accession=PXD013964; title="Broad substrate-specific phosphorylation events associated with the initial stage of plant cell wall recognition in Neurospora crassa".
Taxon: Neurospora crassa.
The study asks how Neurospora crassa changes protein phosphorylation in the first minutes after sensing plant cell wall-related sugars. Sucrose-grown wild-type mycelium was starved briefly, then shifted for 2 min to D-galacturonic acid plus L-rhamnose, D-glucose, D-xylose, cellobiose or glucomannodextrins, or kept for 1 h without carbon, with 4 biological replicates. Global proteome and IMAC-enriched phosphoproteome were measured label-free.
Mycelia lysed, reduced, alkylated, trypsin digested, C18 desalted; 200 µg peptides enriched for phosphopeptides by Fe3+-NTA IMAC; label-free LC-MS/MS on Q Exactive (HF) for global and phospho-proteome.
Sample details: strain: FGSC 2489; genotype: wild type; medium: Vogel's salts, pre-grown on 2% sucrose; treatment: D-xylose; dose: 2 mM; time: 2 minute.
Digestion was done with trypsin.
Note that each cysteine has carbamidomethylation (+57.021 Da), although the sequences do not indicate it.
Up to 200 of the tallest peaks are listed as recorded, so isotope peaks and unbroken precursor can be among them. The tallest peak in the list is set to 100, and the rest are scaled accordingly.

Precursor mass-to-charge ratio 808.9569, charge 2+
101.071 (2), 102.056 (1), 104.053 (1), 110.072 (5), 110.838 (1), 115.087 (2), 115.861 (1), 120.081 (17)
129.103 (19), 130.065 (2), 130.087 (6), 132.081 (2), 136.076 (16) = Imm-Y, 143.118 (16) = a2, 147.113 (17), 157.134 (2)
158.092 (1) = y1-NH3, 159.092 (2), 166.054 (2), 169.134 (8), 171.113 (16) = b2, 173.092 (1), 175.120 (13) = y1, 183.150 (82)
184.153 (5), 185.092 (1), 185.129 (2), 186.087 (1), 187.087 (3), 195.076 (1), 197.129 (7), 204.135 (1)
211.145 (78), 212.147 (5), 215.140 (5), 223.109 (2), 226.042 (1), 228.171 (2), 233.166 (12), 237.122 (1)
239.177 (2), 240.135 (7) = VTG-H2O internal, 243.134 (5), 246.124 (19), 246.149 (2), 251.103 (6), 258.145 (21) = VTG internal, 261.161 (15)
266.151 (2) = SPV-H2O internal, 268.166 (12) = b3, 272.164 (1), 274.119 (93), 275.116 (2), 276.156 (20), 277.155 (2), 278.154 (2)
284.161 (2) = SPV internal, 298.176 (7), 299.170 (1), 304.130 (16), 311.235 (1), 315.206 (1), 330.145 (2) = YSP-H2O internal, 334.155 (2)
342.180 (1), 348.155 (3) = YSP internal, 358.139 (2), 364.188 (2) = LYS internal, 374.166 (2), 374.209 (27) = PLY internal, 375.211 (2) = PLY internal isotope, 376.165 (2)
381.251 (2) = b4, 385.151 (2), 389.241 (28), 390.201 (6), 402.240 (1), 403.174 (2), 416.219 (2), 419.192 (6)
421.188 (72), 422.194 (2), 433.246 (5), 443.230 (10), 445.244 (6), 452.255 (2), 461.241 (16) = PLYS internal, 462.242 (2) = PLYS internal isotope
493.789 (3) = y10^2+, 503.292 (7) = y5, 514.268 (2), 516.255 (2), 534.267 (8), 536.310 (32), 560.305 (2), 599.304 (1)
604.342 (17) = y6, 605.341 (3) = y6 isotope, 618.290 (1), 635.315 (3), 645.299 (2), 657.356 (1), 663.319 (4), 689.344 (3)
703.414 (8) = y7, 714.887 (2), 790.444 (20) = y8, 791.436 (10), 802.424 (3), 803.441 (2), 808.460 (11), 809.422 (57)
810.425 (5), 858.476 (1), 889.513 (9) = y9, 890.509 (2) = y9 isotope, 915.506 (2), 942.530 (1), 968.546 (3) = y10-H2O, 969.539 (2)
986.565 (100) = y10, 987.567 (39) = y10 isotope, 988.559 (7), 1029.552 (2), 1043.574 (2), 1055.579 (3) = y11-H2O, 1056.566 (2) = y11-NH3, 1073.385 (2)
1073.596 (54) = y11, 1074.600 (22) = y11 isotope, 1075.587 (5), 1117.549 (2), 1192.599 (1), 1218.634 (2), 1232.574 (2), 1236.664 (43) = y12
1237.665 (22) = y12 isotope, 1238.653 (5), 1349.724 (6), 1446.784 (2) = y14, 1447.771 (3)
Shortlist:
1) AVPLYSPVSVTGTVAR 99%
Modifications: none; Elemental formula: C73H121N19O22; Precursor error: +3.6 ppm; Source protein: Aspartyl-tRNA synthetase (NCU02585, Q7SHN3); Stretches of unproven order: A1-V2, G12-A15